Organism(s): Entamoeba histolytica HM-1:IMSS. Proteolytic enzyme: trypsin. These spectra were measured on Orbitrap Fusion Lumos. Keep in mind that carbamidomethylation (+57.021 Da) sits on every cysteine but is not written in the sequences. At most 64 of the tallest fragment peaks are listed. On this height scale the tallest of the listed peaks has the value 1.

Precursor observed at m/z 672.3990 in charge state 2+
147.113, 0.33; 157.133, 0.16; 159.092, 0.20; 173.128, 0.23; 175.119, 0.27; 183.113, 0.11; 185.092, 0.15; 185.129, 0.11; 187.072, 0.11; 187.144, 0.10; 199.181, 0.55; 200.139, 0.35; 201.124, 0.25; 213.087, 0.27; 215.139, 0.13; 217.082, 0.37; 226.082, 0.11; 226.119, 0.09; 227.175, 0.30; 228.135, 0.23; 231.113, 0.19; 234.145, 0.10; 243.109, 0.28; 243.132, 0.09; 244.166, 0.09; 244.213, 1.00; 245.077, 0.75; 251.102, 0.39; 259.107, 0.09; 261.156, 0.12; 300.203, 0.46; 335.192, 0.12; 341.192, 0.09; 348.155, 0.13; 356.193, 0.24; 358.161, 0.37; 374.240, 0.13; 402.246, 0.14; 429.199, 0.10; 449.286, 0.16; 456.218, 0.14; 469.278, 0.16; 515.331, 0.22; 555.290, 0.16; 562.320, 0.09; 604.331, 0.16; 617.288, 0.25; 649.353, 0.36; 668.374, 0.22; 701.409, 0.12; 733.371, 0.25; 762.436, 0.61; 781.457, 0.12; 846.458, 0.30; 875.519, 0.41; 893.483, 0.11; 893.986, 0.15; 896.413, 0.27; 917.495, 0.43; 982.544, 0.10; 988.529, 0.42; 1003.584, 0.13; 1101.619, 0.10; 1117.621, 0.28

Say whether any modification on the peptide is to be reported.
Modifications to report: none.

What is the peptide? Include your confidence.
ILNQIISNLTSK, almost certain, 99%

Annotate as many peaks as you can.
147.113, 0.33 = y1; 157.133, 0.16 = unknown; 159.092, 0.20 = unknown; 173.128, 0.23 = unknown; 175.119, 0.27 = unknown; 183.113, 0.11 = unknown; 185.092, 0.15 = unknown; 185.129, 0.11 = unknown; 187.072, 0.11 = unknown; 187.144, 0.10 = unknown; 199.181, 0.55 = a2; 200.139, 0.35 = unknown; 201.124, 0.25 = unknown; 213.087, 0.27 = unknown; 215.139, 0.13 = unknown; 217.082, 0.37 = unknown; 226.082, 0.11 = unknown; 226.119, 0.09 = unknown; 227.175, 0.30 = b2; 228.135, 0.23 = unknown; 231.113, 0.19 = unknown; 234.145, 0.10 = y2; 243.109, 0.28 = unknown; 243.132, 0.09 = unknown; 244.166, 0.09 = unknown; 244.213, 1.00 = unknown; 245.077, 0.75 = unknown; 251.102, 0.39 = unknown; 259.107, 0.09 = unknown; 261.156, 0.12 = unknown; 300.203, 0.46 = unknown; 335.192, 0.12 = y3; 341.192, 0.09 = unknown; 348.155, 0.13 = unknown; 356.193, 0.24 = internal-LNQ; 358.161, 0.37 = unknown; 374.240, 0.13 = unknown; 402.246, 0.14 = unknown; 429.199, 0.10 = unknown; 449.286, 0.16 = unknown; 456.218, 0.14 = unknown; 469.278, 0.16 = b4; 515.331, 0.22 = unknown; 555.290, 0.16 = unknown; 562.320, 0.09 = y5; 604.331, 0.16 = unknown; 617.288, 0.25 = unknown; 649.353, 0.36 = y6; 668.374, 0.22 = unknown; 701.409, 0.12 = unknown; 733.371, 0.25 = unknown; 762.436, 0.61 = y7; 781.457, 0.12 = unknown; 846.458, 0.30 = unknown; 875.519, 0.41 = y8; 893.483, 0.11 = unknown; 893.986, 0.15 = unknown; 896.413, 0.27 = unknown; 917.495, 0.43 = unknown; 982.544, 0.10 = unknown; 988.529, 0.42 = unknown; 1003.584, 0.13 = y9; 1101.619, 0.10 = unknown; 1117.621, 0.28 = y10
Looks chimeric with: DELAAIETELNK, 2+, precursor 673.35. Ions: b2 245.077, y2 261.156, b3 358.161, y3 374.240, b4 429.199, y5 604.331, y6 733.371, y7 846.458, y8 917.495, y9 988.529, y10 1101.619